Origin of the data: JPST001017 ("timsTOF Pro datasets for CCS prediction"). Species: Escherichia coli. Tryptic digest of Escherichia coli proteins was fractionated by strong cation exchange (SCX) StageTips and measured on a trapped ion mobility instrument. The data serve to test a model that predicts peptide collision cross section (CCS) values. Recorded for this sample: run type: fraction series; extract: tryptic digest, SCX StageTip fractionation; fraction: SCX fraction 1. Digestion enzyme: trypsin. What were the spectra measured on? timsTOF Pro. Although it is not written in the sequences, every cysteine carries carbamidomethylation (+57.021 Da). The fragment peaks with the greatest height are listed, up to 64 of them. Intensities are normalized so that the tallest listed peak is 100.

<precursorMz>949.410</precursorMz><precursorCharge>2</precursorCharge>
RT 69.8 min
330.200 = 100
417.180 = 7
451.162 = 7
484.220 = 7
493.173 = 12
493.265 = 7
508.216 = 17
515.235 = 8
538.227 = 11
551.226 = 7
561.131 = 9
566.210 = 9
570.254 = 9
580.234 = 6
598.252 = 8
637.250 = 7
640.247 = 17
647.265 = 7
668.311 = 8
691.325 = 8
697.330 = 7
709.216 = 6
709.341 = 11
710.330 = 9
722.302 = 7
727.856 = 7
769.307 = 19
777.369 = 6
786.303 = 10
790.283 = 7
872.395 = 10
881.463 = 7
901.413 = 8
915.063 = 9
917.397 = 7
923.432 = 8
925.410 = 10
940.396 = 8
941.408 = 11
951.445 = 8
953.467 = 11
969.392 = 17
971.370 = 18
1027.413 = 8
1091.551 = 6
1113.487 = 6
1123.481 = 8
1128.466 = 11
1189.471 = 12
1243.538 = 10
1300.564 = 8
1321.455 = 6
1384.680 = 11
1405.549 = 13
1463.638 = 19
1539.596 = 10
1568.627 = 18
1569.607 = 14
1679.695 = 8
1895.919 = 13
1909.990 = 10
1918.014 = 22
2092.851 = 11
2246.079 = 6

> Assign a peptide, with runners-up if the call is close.
AESFYGGGAEGYTDYPTL
Match confidence: secure

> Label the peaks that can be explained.
330.200 -> y3+, 493.265 -> y4+, 709.341 -> y6+, 872.395 -> y7+, 1243.538 -> y12+, 1300.564 -> y13+, 1463.638 -> y14+, 598.252 -> b5+, 769.307 -> b8+, 969.392 -> b10+, 1189.471 -> b12+, 1405.549 -> b14+, 1568.627 -> b15+, 691.325 -> y6-H2O+, 1679.695 -> y16-H2O+, 417.180 -> b4-H2O+, 580.234 -> b5-H2O+, 637.250 -> b6-H2O+, 570.254 -> a5+, 940.396 -> precursor-H2O++

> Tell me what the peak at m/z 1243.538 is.
Identity of m/z 1243.538: y12+ - the last 12 residues (GGAEGYTDYPTL), charge 1+.

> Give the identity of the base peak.
It is y3+ at m/z 330.200: the last 3 residues (PTL), charge 1+.

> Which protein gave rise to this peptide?
N-ethylmaleimide reductase (nemA, P77258), residues 348 to 365.